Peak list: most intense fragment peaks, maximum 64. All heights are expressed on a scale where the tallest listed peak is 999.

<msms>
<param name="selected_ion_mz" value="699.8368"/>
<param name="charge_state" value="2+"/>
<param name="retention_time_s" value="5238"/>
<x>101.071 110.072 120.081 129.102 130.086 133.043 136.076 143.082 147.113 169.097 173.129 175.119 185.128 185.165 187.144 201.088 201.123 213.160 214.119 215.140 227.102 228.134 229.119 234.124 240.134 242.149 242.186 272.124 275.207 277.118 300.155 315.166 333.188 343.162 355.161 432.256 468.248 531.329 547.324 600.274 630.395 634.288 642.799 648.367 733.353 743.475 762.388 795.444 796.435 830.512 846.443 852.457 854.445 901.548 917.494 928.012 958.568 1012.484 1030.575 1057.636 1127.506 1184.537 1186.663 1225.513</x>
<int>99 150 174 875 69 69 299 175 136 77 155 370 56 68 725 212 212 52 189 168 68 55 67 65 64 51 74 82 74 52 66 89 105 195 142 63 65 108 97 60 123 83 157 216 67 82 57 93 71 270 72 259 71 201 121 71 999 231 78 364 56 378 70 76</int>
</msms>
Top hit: TLGDC[Carbamidomethyl]GFTSLTAR (99%)
Mods: carbamidomethylation on C5; Formula: C58H95N17O21S; Calculated mass: 1397.6609 Da; Mass error: -1.3 ppm; Matched intensity: 28%; Bond coverage: 8 of 12; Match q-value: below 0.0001; Observed mass: 1397.659 Da
Interpreted peaks:
* 175.119 = y1
* 547.324 = y5
* 648.367 = y6
* 795.444 = y7
* 852.457 = y8
* 1012.484 = y9
* 1127.506 = y10
* 1184.537 = y11
* 215.140 = b2
* 187.144 = a2
* 120.081 = imm F
* 133.043 = imm C(cam)
Apparently also in the isolation window: AAAEVGASLVVVGTR/2 at m/z 700.40, with b2 143.082, b3 214.119, y3 333.188, b4 343.162, y4 432.256, y5 531.329, y6 630.395, y7 743.475, y8 830.512, y9 901.548, y10 958.568, y11 1057.636

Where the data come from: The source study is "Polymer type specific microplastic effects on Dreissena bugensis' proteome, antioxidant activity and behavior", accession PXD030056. Organism: Dreissena rostriformis bugensis. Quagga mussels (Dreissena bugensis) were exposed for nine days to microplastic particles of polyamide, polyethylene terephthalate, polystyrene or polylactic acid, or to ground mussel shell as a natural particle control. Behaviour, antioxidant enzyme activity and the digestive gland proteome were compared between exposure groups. Sample conditions: material: digestive gland. The peptides come from proteins digested with trypsin. Acquired on Q Exactive HF-X.